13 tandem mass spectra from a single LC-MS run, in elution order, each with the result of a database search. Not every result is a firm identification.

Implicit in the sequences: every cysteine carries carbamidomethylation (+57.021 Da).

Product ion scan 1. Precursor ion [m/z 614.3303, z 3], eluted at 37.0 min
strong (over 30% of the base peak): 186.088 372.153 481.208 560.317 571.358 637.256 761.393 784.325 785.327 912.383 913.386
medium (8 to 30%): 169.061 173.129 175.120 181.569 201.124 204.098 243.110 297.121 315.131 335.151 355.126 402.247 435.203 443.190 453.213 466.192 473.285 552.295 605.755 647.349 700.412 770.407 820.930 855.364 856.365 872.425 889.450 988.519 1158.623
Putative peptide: LSTPFHK(ac)VQNSSAGK(ac)R
Reliability: strong
PTMs: acetylation on K7 and acetylation on K15; Cleavages seen: 11 of 15
Peaks accounted for:
m/z 173.129: a2
m/z 175.120: y1
m/z 201.124: b2
m/z 402.247: y3
m/z 473.285: y4
m/z 552.295: internal-PFHK(ac)
m/z 560.317: y5
m/z 647.349: y6
m/z 761.393: y7
m/z 770.407: y13^2
m/z 820.930: y14^2
m/z 872.425: y8-17
m/z 889.450: y8
m/z 988.519: y9
m/z 1158.623: y10

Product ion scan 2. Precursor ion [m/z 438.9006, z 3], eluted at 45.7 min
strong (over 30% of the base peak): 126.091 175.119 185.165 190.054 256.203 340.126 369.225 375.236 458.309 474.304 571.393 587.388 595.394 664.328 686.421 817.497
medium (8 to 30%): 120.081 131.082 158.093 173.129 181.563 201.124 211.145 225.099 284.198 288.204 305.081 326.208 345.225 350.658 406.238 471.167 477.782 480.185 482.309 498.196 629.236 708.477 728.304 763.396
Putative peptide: GTDSHMVLVSLR
Reliability: very strong
PTMs: none; Cleavages seen: 8 of 11
Peaks accounted for:
m/z 131.082: a2
m/z 158.093: y1-17
m/z 175.119: y1
m/z 288.204: y2
m/z 340.126: internal-DSH
m/z 375.236: y3
m/z 471.167: internal-DSHM
m/z 474.304: y4
m/z 477.782: y8^2
m/z 480.185: b5-18
m/z 498.196: b5
m/z 587.388: y5
m/z 629.236: b6
m/z 728.304: b7
m/z 817.497: y7

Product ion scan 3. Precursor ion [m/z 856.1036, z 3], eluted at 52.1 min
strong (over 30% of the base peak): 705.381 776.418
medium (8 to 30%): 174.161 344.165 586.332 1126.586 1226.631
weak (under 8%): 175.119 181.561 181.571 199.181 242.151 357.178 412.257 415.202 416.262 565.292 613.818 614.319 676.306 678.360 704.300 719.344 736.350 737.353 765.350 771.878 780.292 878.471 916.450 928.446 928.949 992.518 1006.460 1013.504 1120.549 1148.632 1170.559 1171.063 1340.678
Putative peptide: LIGDAAK(ac)NQAAMNPHNTVFDAK(ac)R
Reliability: strong
PTMs: acetylation on K7 and acetylation on K22; Cleavages seen: 13 of 22
Peaks accounted for:
m/z 175.119: y1
m/z 199.181: a2
m/z 416.262: y3
m/z 565.292: y9^2
m/z 613.818: b12^2
m/z 614.319: b12^2 iso1
m/z 678.360: y5
m/z 736.350: y12^2
m/z 771.878: y13^2
m/z 878.471: y7
m/z 928.446: y16^2
m/z 928.949: y16^2 iso1
m/z 992.518: y8
m/z 1013.504: y17^2
m/z 1170.559: y21^2
m/z 1171.063: y21^2 iso1
m/z 1226.631: b12
m/z 1340.678: b13

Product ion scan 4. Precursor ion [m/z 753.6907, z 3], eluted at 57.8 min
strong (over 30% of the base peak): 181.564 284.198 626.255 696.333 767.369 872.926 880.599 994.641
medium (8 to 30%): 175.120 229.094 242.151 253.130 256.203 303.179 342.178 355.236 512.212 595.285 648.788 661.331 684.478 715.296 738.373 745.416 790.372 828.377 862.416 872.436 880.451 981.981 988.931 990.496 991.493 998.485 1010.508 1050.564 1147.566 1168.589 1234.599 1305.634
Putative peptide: IK(ac)AWCM(ox)ENGLK(ac)LHCDGAR
Reliability: weak
Peaks accounted for:
m/z 175.120: y1
m/z 256.203: a2
m/z 284.198: b2
m/z 303.179: y3
m/z 355.236: b3
m/z 715.296: y6
m/z 828.377: y7
m/z 998.485: y8
m/z 1168.589: y10

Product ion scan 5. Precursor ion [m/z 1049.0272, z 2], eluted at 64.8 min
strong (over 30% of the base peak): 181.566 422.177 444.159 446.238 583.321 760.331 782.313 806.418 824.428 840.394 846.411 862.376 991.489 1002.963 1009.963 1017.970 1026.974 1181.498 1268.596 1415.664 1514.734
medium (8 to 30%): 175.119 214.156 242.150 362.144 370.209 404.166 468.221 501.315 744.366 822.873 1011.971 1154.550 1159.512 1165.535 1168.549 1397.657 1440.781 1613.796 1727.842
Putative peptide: K(ac)AQNVVFNYTEMEGK(ac)VR
Reliability: strong
PTMs: acetylation on K1 and acetylation on K15; Cleavages seen: 10 of 16
Peaks accounted for:
m/z 175.119: y1
m/z 214.156: a2
m/z 242.150: b2
m/z 370.209: b3
m/z 501.315: y4
m/z 583.321: b5
m/z 744.366: y6-17
m/z 991.489: y8
m/z 1154.550: y9
m/z 1268.596: y10
m/z 1397.657: y11-18
m/z 1415.664: y11
m/z 1514.734: y12
m/z 1613.796: y13
m/z 1727.842: y14

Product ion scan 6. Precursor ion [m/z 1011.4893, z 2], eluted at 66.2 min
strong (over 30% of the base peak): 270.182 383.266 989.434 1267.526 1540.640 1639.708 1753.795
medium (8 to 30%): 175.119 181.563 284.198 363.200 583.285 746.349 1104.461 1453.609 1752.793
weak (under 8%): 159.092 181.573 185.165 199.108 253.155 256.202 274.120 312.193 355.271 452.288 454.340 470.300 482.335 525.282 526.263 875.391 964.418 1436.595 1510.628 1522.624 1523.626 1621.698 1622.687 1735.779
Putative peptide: VK(ac)LVSWYDNEYGYSTR
Reliability: very strong
PTMs: acetylation on K2; Cleavages seen: 13 of 15
Peaks accounted for:
m/z 159.092: imm(W)
m/z 175.119: y1
m/z 253.155: b2-17
m/z 256.202: internal-K(ac)L-28
m/z 270.182: b2
m/z 274.120: internal-SW
m/z 284.198: internal-K(ac)L
m/z 355.271: a3
m/z 363.200: y3
m/z 383.266: b3
m/z 454.340: a4
m/z 470.300: internal-K(ac)LVS
m/z 482.335: b4
m/z 526.263: y4
m/z 583.285: y5
m/z 746.349: y6
m/z 875.391: y7
m/z 989.434: y8
m/z 1104.461: y9
m/z 1267.526: y10
m/z 1453.609: y11
m/z 1522.624: y12-18
m/z 1523.626: y12-18 iso1
m/z 1540.640: y12
m/z 1621.698: y13-18
m/z 1622.687: y13-17
m/z 1639.708: y13
m/z 1735.779: y14-17
m/z 1752.793: y14
m/z 1753.795: y14 iso1

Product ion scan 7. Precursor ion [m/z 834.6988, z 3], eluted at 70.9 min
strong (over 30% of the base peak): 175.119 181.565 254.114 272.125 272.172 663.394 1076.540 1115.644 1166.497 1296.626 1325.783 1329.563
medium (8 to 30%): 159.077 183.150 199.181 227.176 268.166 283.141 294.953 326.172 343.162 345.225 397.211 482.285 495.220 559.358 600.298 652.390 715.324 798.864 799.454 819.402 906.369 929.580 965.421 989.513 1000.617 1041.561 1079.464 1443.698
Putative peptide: YTM(ox)PDPANPK(ac)YSNSYDFFMR
Reliability: strong
PTMs: oxidation on M3 and acetylation on K10; Cleavages seen: 8 of 19
Peaks accounted for:
m/z 175.119: y1
m/z 283.141: internal-PAN
m/z 495.220: internal-PDPAN
m/z 600.298: y4
m/z 715.324: y5
m/z 798.864: y12^2
m/z 906.369: b8
m/z 965.421: y7
m/z 1079.464: y8
m/z 1166.497: y9
m/z 1329.563: y10

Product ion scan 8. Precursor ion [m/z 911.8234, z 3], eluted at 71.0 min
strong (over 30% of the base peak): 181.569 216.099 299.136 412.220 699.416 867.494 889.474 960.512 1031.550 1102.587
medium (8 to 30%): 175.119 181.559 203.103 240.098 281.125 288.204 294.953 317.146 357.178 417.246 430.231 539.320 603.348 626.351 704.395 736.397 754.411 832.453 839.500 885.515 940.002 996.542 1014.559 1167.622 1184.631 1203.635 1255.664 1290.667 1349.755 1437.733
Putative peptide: NTTIPTK(ac)K(ac)SQIFSTAAAGQTSVEIR
Reliability: strong
PTMs: acetylation on K7 and acetylation on K8; Cleavages seen: 16 of 24
Peaks accounted for:
m/z 175.119: y1
m/z 203.103: internal-TT
m/z 216.099: b2
m/z 288.204: y2
m/z 299.136: b3-18
m/z 317.146: b3
m/z 412.220: b4-18
m/z 417.246: y3
m/z 430.231: b4
m/z 539.320: internal-PTK(ac)K(ac)
m/z 603.348: y5
m/z 626.351: internal-PTK(ac)K(ac)S
m/z 704.395: y6
m/z 754.411: internal-PTK(ac)K(ac)SQ
m/z 832.453: y7
m/z 889.474: y8
m/z 960.512: y9
m/z 1031.550: y10
m/z 1102.587: y11
m/z 1203.635: y12
m/z 1290.667: y13
m/z 1437.733: y14

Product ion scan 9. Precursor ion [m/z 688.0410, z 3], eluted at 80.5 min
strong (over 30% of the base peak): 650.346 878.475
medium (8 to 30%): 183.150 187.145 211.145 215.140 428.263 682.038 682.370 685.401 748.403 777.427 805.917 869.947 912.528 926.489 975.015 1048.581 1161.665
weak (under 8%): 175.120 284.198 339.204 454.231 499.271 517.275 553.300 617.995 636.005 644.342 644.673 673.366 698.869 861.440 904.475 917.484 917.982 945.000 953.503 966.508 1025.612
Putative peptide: LPLQDVY(ph)KIGGIGTVPVGR
Reliability: strong
PTMs: phosphorylation on Y7; Cleavages seen: 11 of 18
Peaks accounted for:
m/z 175.120: y1
m/z 183.150: a2
m/z 211.145: b2
m/z 339.204: internal-PLQ
m/z 428.263: y4
m/z 454.231: internal-PLQD
m/z 553.300: internal-PLQDV
m/z 617.995: y17^3
m/z 650.346: y18^3
m/z 682.038: precursor-18^3
m/z 682.370: precursor-17^3
m/z 685.401: y7
m/z 698.869: y13^2
m/z 748.403: y14^2
m/z 805.917: y15^2
m/z 861.440: y16-17^2
m/z 869.947: y16^2
m/z 912.528: y10
m/z 917.484: y17-18^2
m/z 917.982: y17-17^2
m/z 926.489: y17^2
m/z 966.508: y18-17^2
m/z 975.015: y18^2
m/z 1025.612: y11

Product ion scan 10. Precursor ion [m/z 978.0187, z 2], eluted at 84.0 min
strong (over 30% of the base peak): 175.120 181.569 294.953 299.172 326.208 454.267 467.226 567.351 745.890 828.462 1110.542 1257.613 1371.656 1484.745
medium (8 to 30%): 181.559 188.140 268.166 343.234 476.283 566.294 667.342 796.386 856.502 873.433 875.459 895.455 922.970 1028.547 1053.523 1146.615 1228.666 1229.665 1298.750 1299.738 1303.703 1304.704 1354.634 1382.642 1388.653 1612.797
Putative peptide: GLK(ac)QINFGGTVETVYER with an M+2 precursor
Reliability: very strong
PTMs: acetylation on K3; Cleavages seen: 12 of 16
Peaks accounted for:
m/z 175.120: y1
m/z 467.226: y3
m/z 566.294: y4
m/z 667.342: y5
m/z 796.386: y6
m/z 895.455: y7
m/z 1053.523: y9
m/z 1110.542: y10
m/z 1257.613: y11
m/z 1354.634: y12-17
m/z 1371.656: y12
m/z 1484.745: y13
m/z 1612.797: y14

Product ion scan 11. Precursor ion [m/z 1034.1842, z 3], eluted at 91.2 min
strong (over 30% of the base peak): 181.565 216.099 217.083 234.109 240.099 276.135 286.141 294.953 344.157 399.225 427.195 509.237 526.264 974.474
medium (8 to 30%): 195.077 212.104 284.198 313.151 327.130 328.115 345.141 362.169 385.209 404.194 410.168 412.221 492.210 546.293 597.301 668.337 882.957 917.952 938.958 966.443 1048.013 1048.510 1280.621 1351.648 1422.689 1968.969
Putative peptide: NPSGAVAAGSK(ac)SLHLAEEDAFLK(ac)DVFQQS
Reliability: very weak
Peaks accounted for:
m/z 195.077: b2-17
m/z 212.104: b2
m/z 216.099: y2-18
m/z 217.083: y2-17
m/z 234.109: y2
m/z 276.135: internal-FQ
m/z 284.198: internal-LK(ac)
m/z 286.141: internal-K(ac)D
m/z 313.151: internal-PSGA
m/z 344.157: y3-18
m/z 345.141: y3-17
m/z 362.169: y3
m/z 385.209: internal-K(ac)DV
m/z 399.225: internal-LK(ac)D
m/z 404.194: internal-FQQ
m/z 410.168: b5-17
m/z 412.221: internal-PSGAV
m/z 427.195: b5
m/z 492.210: y4-17
m/z 509.237: y4
m/z 526.264: b6
m/z 546.293: internal-FLK(ac)D
m/z 597.301: b7
m/z 668.337: b8
m/z 938.958: b19^2
m/z 974.474: b20^2
m/z 1048.013: b21^2
m/z 1048.510: b21^2 iso1

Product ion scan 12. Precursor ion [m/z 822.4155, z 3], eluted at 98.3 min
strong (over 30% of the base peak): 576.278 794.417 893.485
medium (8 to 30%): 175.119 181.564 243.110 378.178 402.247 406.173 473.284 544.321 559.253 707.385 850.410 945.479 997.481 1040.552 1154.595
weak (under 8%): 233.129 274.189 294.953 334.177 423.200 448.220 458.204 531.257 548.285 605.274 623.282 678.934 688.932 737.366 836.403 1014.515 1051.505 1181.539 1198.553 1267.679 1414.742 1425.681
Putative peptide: GANYK(ac)PYGGTFLNFVSYAAGAVR
Reliability: very strong
PTMs: acetylation on K5; Cleavages seen: 16 of 22
Peaks accounted for:
m/z 175.119: y1
m/z 243.110: b3
m/z 274.189: y2
m/z 334.177: internal-YK(ac)
m/z 378.178: a4
m/z 402.247: y4
m/z 406.173: b4
m/z 448.220: internal-NYK(ac)
m/z 473.284: y5
m/z 544.321: y6
m/z 548.285: a5
m/z 559.253: b5-17
m/z 576.278: b5
m/z 623.282: internal-PYGGTF
m/z 707.385: y7
m/z 794.417: y8
m/z 836.403: b7
m/z 893.485: y9
m/z 945.479: y18^2
m/z 1040.552: y10
m/z 1154.595: y11
m/z 1181.539: b11-17
m/z 1198.553: b11
m/z 1267.679: y12
m/z 1414.742: y13
m/z 1425.681: b13

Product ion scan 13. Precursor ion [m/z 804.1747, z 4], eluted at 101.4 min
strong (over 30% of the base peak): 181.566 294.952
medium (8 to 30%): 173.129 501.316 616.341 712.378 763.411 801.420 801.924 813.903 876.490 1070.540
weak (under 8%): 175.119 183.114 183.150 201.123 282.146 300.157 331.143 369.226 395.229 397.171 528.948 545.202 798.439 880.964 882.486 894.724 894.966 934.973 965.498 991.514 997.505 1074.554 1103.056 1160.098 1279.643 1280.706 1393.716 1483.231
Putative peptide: EAITK(ac)AAAYISAILEPHFK(ac)NTTNFEPPR
Reliability: very weak
Peaks accounted for:
m/z 175.119: y1
m/z 369.226: y3
m/z 798.439: b8
m/z 813.903: y13^2
m/z 934.973: y15^2
m/z 991.514: y16^2
m/z 1070.540: y18^2
m/z 1279.643: y22^2

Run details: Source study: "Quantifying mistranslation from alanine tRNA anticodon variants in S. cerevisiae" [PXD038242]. Taxon: Saccharomyces cerevisiae. The study measures how much alanine is wrongly incorporated into yeast proteins when cells express one of 57 alanine tRNAs with altered anticodons. Each strain carries a single-copy plasmid with one tRNA variant under doxycycline induction, and the proteome is analysed by LC-MS/MS to detect substitutions of the codon-specified amino acid by alanine. Bead-beating lysis, reduction/alkylation, LysC digestion (or Sulfo-NHS acetylation plus trypsin for Lys variants), C18 stage-tip desalting; C18 nanoLC 95-min gradient, Orbitrap Eclipse data-dependent HCD MS/MS. Sample details: material: cells; medium: medium lacking leucine and uracil. Digestion of the proteins employed trypsin. Instrument: Orbitrap Eclipse (fragmentation by HCD).